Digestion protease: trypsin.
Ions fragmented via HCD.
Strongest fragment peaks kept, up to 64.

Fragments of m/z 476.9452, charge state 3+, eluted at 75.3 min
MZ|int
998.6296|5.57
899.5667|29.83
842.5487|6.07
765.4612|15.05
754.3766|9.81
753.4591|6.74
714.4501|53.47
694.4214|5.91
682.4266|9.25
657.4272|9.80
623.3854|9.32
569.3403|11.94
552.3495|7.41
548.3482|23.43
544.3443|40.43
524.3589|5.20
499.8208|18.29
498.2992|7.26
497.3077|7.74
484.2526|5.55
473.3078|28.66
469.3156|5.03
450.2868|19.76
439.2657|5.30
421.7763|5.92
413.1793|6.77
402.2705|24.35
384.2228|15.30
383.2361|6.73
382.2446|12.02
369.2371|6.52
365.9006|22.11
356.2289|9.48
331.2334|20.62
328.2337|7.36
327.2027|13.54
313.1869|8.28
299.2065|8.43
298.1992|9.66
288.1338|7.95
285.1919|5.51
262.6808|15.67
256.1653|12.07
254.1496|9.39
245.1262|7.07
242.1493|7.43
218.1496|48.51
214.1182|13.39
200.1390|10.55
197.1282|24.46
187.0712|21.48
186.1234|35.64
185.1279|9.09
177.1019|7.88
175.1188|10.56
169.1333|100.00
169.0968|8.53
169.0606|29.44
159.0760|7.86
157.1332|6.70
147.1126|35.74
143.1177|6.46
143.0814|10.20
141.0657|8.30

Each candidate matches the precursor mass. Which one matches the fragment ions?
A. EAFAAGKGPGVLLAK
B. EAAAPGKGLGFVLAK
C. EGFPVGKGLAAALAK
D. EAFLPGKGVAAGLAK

Candidate C, EGFPVGKGLAAALAK.

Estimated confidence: 99%
Assigned peaks: y1 147.11; y2 218.15; y3 331.23; y4 402.27; y5 473.31; y6 544.34; y7 657.43; y8 714.45; y9 842.55; y9²⁺ 421.78; y10 899.57; y10²⁺ 450.29; y11 998.63; y11²⁺ 499.82; y12²⁺ 548.35; y12³⁺ 365.90; b2 187.07; y2-H2O 200.14; b2-H2O 169.06; b4-H2O 413.18; a2 159.08; AA internal 143.08; LA-CO internal 157.13; PV-CO internal 169.13; LA internal 185.13; GK internal 186.12; PV internal 197.13; AAA internal 214.12; GLA internal 242.15; FP internal 245.13; PVG internal 254.15; LAA internal 256.17; VGK internal 285.19; KGL internal 299.21; GLAA internal 313.19; LAAA internal 327.20; GKGL internal 356.23; PVGK internal 382.24; PVGKG internal 439.27; PVGKGL internal 552.35